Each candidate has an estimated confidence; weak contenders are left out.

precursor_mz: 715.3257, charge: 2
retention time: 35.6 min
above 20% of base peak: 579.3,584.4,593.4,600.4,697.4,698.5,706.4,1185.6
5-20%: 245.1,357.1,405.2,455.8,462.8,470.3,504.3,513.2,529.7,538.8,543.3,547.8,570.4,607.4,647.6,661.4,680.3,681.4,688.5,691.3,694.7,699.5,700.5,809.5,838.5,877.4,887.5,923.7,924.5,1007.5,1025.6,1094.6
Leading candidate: [TMT6plex]-ELAHEDTC[Carbamidomethyl]PE
Estimated probability: 0.98
Modified residues: a TMT 6/10/11-plex tag on the N-terminus and carbamidomethylation on C8 | Monoisotopic mass: 1428.6394 Da | Precursor mass error: -1.8 ppm | Matched intensity: 35% | Cleavages seen: 6 of 9 | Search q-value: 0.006 | Stretches of unproven order: E1-A3, P9-E10
Annotation: 593.4 [b8 2+] | 1185.6 [b8] | 706.4 [precursor-H2O 2+] | 680.3 [b4] | 245.1 [y2] | 924.5 [b6] | 1025.6 [b7] | 462.8 [b6 2+] | 809.5 [b5] | 405.2 [y3] | 513.2 [b7 2+] | 543.3 [b3] | 1007.5 [b7-H2O]

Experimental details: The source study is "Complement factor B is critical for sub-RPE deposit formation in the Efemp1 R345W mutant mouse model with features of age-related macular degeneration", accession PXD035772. Sample species: Mus musculus. The study tests whether alternative complement pathway factor B (Cfb) is needed for sub-RPE deposit formation in Efemp1 R345W knock-in mice, a model with features of age-related macular degeneration. Eye proteomes from aged mice of different genotypes were compared by TMT11 multiplexed quantitative proteomics. All runs are fractions of one pooled labelled sample. Proteolysis was carried out with trypsin. Peptides were fragmented with CID and the spectra were recorded on Orbitrap Fusion Lumos. Expect fragment mass errors of up to 0.5 m/z.